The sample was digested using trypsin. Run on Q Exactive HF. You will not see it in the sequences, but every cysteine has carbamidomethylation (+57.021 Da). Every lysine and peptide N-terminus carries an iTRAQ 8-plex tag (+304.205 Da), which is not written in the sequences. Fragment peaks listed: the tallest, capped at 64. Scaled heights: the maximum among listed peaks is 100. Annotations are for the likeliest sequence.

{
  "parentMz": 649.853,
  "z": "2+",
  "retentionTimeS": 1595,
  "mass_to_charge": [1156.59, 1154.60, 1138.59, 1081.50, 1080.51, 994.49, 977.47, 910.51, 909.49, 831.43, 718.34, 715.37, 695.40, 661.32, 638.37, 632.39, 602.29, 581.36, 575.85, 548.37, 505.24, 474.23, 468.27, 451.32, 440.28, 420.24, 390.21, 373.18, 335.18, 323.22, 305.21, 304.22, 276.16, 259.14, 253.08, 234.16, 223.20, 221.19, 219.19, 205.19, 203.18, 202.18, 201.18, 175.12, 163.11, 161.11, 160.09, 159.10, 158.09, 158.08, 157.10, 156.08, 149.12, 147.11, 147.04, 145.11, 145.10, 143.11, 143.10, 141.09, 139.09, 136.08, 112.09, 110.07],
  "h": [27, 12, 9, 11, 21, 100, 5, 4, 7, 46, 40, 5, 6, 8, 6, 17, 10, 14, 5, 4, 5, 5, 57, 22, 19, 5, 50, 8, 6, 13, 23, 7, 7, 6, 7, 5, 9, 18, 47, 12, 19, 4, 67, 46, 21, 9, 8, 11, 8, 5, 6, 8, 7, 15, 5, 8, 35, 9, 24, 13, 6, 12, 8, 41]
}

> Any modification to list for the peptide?
No modification to report.

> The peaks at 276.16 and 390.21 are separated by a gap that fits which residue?
Peak-to-peak difference 114.05; matches asparagine (N), residue mass 114.04.

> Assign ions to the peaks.
imm. R-NH3 at 112.09, imm. Y at 136.08, y1-NH3 at 158.09, y1 at 175.12, y2-NH3 at 259.14, y2 at 276.16, y3-NH3 at 373.18, y3 at 390.21, a1 at 440.28, b1 at 468.27, y4 at 505.24, b2 at 581.36, b3 at 638.37, y6 at 661.32, b4 at 695.40, y7 at 718.34, y8 at 831.43, b6 at 909.49

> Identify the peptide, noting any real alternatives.
YIGGVDNTR (confidence 99%)

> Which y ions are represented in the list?
y1, y2, y3, y4, y6, y7 and y8.

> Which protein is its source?
Putative basement membrane-specific heparan sulfate proteoglycan core protein isoform X11 (C7M84_005268, A0A3R7SUV3), residues 2130 to 2138.